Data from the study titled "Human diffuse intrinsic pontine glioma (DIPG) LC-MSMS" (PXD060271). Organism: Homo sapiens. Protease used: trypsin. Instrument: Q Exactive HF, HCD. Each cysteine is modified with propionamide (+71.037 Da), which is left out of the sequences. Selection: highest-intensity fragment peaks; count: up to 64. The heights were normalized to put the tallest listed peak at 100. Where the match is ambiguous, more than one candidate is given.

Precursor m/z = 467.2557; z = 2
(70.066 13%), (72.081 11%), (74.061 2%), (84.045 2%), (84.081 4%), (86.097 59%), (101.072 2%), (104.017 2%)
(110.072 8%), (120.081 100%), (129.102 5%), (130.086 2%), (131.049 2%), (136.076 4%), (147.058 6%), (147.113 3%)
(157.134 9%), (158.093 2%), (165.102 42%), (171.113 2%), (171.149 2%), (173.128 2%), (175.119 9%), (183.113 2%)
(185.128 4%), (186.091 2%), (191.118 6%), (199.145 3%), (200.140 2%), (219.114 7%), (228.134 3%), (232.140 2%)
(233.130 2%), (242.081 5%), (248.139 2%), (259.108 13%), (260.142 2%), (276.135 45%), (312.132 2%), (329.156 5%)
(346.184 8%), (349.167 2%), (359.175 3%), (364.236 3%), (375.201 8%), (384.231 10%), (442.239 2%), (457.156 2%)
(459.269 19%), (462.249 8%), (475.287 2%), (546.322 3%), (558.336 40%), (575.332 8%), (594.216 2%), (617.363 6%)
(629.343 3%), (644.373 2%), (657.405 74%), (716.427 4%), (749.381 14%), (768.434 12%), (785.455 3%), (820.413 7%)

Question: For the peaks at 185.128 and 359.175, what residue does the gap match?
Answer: The spacing of 174.047 matches cysteine (C) with propionamide, whose residue mass is 174.046.

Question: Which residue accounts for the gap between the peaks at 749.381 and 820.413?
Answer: The step is 71.032; alanine (A) has residue mass 71.037 and matches it.

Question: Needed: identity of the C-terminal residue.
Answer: Arginine, i.e. R.

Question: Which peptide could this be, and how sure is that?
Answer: LACLLCR
Certainty: very strong, 99%

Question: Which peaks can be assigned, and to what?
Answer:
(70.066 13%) [none], (72.081 11%) [none], (74.061 2%) [none], (84.045 2%) [none], (84.081 4%) [none], (86.097 59%) [imm. L/I], (101.072 2%) [none], (104.017 2%) [none]
(110.072 8%) [none], (120.081 100%) [none], (129.102 5%) [none], (130.086 2%) [none], (131.049 2%) [none], (136.076 4%) [none], (147.058 6%) [none], (147.113 3%) [none]
(157.134 9%) [a2], (158.093 2%) [y1-NH3], (165.102 42%) [none], (171.113 2%) [none], (171.149 2%) [none], (173.128 2%) [none], (175.119 9%) [y1], (183.113 2%) [none]
(185.128 4%) [b2], (186.091 2%) [none], (191.118 6%) [none], (199.145 3%) [none], (200.140 2%) [none], (219.114 7%) [none], (228.134 3%) [none], (232.140 2%) [none]
(233.130 2%) [none], (242.081 5%) [none], (248.139 2%) [none], (259.108 13%) [none], (260.142 2%) [none], (276.135 45%) [none], (312.132 2%) [none], (329.156 5%) [none]
(346.184 8%) [none], (349.167 2%) [y2], (359.175 3%) [b3], (364.236 3%) [none], (375.201 8%) [y5(2+)], (384.231 10%) [none], (442.239 2%) [none], (457.156 2%) [none]
(459.269 19%) [none], (462.249 8%) [y3], (475.287 2%) [none], (546.322 3%) [none], (558.336 40%) [none], (575.332 8%) [y4], (594.216 2%) [none], (617.363 6%) [none]
(629.343 3%) [none], (644.373 2%) [none], (657.405 74%) [none], (716.427 4%) [none], (749.381 14%) [y5], (768.434 12%) [none], (785.455 3%) [none], (820.413 7%) [y6]

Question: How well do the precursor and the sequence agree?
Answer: Against the calculated m/z of 467.2541, the error is +3.5 ppm.

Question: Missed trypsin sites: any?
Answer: Zero missed sites.

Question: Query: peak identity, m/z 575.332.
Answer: m/z 575.332 = y4; the last 4 residues (LLCR), charge 1+.